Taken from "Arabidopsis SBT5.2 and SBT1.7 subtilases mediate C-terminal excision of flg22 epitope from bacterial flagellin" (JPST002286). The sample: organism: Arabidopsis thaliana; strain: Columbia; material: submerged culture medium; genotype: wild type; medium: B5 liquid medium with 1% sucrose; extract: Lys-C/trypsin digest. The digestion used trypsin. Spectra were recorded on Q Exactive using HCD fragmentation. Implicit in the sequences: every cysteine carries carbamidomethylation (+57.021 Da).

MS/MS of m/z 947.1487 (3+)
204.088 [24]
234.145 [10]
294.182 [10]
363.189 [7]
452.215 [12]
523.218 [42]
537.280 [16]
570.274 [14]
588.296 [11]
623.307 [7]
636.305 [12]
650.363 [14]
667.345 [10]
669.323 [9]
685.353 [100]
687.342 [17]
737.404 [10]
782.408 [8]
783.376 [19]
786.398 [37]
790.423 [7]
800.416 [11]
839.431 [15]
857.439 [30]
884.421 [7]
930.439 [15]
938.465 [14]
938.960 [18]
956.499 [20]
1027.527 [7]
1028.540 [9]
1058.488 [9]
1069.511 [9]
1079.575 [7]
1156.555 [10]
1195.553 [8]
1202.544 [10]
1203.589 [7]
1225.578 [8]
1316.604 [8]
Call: VSAEGSGVIVEGSAPITEEAVATPPAADSK (confidence 0.90)
Chemical formula: C121H199N31O47 | Precursor error: +3.8 ppm | Share of listed intensity explained: 52% | Cleavages seen: 10 of 29 | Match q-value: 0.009 | Observed mass: 2838.424 Da | Peptide ends: one end was not made by the enzyme
Ion assignments:
| m/z | ion |
|---|---|
| 685.35 | y(7) |
| 786.40 | y(8) |
| 857.44 | y(9) |
| 956.50 | y(10) |
| 687.34 | b(8) |
| 839.43 | y(9)-18 |
| 570.27 | y(12)-17^2 |
| 452.22 | int(PPAAD) |
| 588.30 | y(6) |
| 800.42 | b(9) |
| 667.35 | y(7)-18 |
| 234.15 | y(2) |
| 1028.54 | b(11) |
| 669.32 | b(8)-18 |
| 782.41 | b(9)-18 |
| 1027.53 | y(11) |